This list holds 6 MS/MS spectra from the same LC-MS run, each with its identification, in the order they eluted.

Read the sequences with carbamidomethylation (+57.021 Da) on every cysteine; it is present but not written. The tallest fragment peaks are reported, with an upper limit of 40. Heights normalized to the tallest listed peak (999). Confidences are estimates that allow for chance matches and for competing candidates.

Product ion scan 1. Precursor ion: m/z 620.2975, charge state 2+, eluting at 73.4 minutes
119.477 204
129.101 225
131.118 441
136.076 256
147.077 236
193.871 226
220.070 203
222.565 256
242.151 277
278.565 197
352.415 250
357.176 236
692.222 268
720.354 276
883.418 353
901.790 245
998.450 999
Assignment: LQDYVTESER - 0.90
PTMs: none
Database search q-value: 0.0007
Stretches of unproven order: L1-Q2, Y4-T6, E7-R10
Assigned peaks: 136.076: imm(Y); 242.151: b2; 357.176: b3; 720.354: b6; 883.418: y7; 998.450: y8

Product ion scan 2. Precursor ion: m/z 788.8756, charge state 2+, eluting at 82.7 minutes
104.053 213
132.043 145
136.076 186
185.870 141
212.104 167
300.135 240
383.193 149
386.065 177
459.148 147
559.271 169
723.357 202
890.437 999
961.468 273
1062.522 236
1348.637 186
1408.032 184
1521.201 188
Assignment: MPASQTAPASEYAPR - 0.90
PTMs: none
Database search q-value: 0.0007
Stretches of unproven order: S4-Q5, P8-R15
Assigned peaks: 104.053: imm(M); 136.076: imm(Y); 300.135: b3; 723.357: y14(2+); 890.437: y8; 961.468: y9; 1062.522: y10; 1348.637: y13

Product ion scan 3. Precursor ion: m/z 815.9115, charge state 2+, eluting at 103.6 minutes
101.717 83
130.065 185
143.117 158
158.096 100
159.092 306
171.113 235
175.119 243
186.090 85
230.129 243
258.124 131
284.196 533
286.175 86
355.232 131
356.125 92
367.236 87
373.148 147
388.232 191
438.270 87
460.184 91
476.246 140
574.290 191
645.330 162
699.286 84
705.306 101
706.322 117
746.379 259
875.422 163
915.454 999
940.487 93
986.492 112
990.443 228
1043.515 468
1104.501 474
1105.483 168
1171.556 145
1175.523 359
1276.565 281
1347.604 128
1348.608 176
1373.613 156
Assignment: GLLATANDETAADAAAR - 0.90
PTMs: none
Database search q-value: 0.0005
Stretches of unproven order: G1-L2, A12-D13
Assigned peaks: 143.117: a2; 171.113: b2; 175.119: y1; 284.196: b3; 286.175: LAT internal; 355.232: b4; 388.232: y4; 438.270: b5-H2O; 574.290: y6; 645.330: y7; 746.379: y8; 875.422: y9; 986.492: b10; 990.443: y10; 1104.501: y11; 1175.523: y12; 1276.565: y13; 1347.604: y14; 1348.608: y14 M+1
Probable second peptide in the scan: WADSQGAPLGGDSVDR [z=2] - 258.124: b2; 373.148: b3; 460.184: b4; 476.246: y4; 915.454: y9; 1043.515: y11

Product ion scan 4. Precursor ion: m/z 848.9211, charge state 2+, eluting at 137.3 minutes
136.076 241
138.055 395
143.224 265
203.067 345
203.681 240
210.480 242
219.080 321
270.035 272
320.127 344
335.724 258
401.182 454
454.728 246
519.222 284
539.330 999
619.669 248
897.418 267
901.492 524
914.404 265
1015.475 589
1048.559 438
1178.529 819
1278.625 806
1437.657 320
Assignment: AM(+15.99)TVETFAQYPPLGR - 0.90
PTMs: oxidation on M2
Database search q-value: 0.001
Stretches of unproven order: A1-M2, V4-T6, A8-Y10, P11-R15
Assigned peaks: 136.076: imm(Y); 219.080: b2; 320.127: b3; 401.182: b4-H2O; 539.330: y5; 901.492: y8; 1048.559: y9

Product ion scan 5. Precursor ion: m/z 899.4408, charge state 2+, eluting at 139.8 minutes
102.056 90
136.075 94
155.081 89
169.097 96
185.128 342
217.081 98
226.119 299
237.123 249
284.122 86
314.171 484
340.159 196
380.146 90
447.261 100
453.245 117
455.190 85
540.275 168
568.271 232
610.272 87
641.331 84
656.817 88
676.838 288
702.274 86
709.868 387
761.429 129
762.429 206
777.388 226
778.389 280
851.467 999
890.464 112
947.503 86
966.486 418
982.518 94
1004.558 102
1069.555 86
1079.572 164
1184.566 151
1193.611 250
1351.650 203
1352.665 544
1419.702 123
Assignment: TYDPQNIDPLTTYTR - 0.99
PTMs: none
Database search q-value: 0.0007
Stretches of unproven order: T1-D3, P4-Q5, P9-L10, T12-R15
Assigned peaks: 136.075: imm(Y); 237.123: a2; 340.159: PQN internal; 380.146: b3; 453.245: PQNI internal; 455.190: DPQN internal; 540.275: y4; 568.271: PQNID internal; 641.331: y5; 702.274: b6-NH3; 709.868: y12(2+); 851.467: y7; 966.486: y8; 1079.572: y9; 1193.611: y10

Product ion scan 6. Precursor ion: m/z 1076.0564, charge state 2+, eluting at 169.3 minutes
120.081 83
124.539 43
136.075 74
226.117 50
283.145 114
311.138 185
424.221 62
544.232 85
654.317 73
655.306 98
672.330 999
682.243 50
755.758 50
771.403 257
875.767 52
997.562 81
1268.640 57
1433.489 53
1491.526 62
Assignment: FYLEDANSTLLLVPGAEGNK - 0.90
PTMs: none
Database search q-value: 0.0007
Stretches of unproven order: F1-Y2, E4-L10, P14-K20
Assigned peaks: 120.081: imm(F); 136.075: imm(Y); 226.117: PGA internal; 283.145: a2; 311.138: b2; 424.221: b3; 654.317: y7-H2O; 655.306: y7-NH3; 672.330: y7; 771.403: y8; 997.562: y10

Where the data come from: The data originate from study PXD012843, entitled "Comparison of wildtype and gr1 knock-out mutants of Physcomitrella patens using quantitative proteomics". Organism: Physcomitrium patens. The study asks how loss of the plastid/mitochondrial glutathione reductase GR1 affects the moss proteome and redox balance. Wild-type background (redox sensor line) and gr1 knockout protonema were metabolically labelled with 15N and mixed, under low light or after 1 h of high light, with one label swap per light condition. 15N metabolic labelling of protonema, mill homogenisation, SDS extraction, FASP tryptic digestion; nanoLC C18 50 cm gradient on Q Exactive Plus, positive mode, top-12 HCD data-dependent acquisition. Experimental condition: material: protonema; treatment: high light; time: 1 h; mixed genotypes: wild type background (plastid roGFP2 sensor line) and gr1 knockout. Digest: trypsin. MS2 fragmentation method: HCD.